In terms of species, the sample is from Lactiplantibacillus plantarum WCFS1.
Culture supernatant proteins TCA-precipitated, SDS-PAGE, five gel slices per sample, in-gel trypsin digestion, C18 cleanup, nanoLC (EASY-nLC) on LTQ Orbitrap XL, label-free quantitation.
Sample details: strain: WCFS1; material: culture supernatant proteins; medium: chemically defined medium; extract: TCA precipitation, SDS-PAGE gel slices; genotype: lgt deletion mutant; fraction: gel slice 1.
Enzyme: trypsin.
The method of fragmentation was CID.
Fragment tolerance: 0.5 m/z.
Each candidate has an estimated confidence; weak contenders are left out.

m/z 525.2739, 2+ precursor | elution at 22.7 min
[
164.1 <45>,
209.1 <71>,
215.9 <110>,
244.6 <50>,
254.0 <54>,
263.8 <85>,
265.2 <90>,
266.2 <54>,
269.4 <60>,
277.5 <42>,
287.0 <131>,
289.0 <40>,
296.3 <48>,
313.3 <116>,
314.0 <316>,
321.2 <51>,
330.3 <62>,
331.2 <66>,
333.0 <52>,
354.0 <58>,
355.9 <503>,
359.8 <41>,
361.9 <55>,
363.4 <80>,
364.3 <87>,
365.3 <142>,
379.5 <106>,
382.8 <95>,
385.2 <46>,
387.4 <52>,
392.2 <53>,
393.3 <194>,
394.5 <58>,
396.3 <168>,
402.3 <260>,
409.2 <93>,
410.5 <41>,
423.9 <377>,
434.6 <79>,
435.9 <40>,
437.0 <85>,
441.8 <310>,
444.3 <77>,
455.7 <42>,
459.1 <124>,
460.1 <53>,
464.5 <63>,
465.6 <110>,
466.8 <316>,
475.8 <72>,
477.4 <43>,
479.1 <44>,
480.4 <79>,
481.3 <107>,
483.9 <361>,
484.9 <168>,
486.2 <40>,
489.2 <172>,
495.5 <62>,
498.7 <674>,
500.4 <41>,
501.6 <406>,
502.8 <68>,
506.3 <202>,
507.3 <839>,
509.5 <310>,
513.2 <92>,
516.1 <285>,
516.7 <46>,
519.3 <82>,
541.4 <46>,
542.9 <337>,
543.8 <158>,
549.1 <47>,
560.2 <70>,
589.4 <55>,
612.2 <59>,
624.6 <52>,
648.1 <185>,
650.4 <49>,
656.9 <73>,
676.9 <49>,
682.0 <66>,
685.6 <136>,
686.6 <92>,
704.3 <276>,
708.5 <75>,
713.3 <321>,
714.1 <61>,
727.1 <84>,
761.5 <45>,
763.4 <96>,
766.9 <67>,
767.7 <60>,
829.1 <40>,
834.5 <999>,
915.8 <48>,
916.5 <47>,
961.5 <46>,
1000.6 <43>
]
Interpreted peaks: 402.3 [y3] | 501.6 [y4] | 763.4 [y6] | 834.5 [y7] | 215.9 [b2] | 287.0 [b3] | 761.5 [b7]
Proposed peptide: SQADFVINR
Estimated confidence: very strong
PTMs: none
Chemical formula: C45H72N14O15
Theoretical neutral mass: 1048.5302 Da
Precursor error: +2.9 ppm
Matched intensity: 15%
Backbone bonds with an ion: 5 of 8
Measured neutral mass: 1048.533 Da
Order taken from the database: S1-Q2, D4-F5, N8-R9